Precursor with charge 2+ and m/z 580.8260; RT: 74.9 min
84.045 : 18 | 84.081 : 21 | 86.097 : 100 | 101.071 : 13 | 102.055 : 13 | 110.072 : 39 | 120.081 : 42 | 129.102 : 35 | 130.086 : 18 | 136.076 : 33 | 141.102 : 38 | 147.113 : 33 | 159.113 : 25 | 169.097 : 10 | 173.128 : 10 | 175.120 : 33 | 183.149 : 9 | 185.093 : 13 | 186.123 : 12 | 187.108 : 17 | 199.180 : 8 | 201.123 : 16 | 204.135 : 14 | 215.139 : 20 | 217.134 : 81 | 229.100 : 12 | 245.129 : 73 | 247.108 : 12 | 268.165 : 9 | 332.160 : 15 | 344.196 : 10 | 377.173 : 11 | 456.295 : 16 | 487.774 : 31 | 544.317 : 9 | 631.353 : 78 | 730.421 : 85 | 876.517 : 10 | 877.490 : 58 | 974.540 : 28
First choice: VSPFVSQQIR (prob. 0.99)
Elemental formula: C52H85N15O15 | Precursor mass error: +2.1 ppm | Intensity explained: 65% | Bonds covered: 6 of 9 | Stretches of unproven order: V1-S2, Q7-I9
Peak assignments:
immonium Q-NH3	84.045
immonium L/I	86.097
immonium Q	101.071
immonium F	120.081
a2	159.113
b2-H2O	169.097
y1	175.120
SP internal	185.093
b2	187.108
PF-CO internal	217.134
PF internal	245.129
SPF internal	332.160
PFV internal	344.196
y8 2+	487.774
y4	544.317
y5	631.353
y6	730.421
y7	877.490
y8	974.540

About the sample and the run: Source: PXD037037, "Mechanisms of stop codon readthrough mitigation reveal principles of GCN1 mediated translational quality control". Organisms in this study: Caenorhabditis elegans and Homo sapiens. Peptides were generated by digestion with trypsin. Spectra were acquired by HCD fragmentation; the instrument was Q Exactive HF.